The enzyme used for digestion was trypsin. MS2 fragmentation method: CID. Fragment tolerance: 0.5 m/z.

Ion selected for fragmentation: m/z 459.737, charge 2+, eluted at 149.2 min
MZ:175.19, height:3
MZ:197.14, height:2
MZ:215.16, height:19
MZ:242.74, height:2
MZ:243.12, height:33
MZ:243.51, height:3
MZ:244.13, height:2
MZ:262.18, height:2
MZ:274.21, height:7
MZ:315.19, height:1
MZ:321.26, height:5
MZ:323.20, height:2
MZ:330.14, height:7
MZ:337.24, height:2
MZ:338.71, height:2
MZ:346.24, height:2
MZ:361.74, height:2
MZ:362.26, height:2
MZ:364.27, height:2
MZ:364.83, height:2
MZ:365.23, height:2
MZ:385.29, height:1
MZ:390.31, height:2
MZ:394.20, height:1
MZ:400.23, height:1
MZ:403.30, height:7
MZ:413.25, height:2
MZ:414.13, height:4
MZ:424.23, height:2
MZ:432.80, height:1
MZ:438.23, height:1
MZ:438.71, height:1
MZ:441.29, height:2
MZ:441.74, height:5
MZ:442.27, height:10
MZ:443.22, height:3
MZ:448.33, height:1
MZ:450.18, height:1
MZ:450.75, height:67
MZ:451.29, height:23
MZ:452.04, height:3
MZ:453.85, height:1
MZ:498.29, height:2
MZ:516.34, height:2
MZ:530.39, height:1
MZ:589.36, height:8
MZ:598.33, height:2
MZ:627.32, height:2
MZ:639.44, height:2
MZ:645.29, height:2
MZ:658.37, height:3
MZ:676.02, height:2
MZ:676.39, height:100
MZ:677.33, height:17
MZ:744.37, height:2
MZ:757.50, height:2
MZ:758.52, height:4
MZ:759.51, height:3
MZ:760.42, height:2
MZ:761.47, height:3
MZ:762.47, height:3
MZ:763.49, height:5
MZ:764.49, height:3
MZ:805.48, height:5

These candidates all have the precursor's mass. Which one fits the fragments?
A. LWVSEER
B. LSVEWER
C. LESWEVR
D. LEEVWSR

The answer is C. For the b and y ions, the match counts are 5 for A, 4 for B, 12 for C and 10 for D.

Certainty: 99%
Assigned peaks: y1 (175.19), a2 (215.16), b2 (243.12), y2 (274.21), b3 (330.14), y3 (403.30), prec-H2O^2+ (450.75), b4 (516.34), y4 (589.36), b5 (645.29), y5-H2O (658.37), y5 (676.39), y5 iso1 (677.33), y6 (805.48)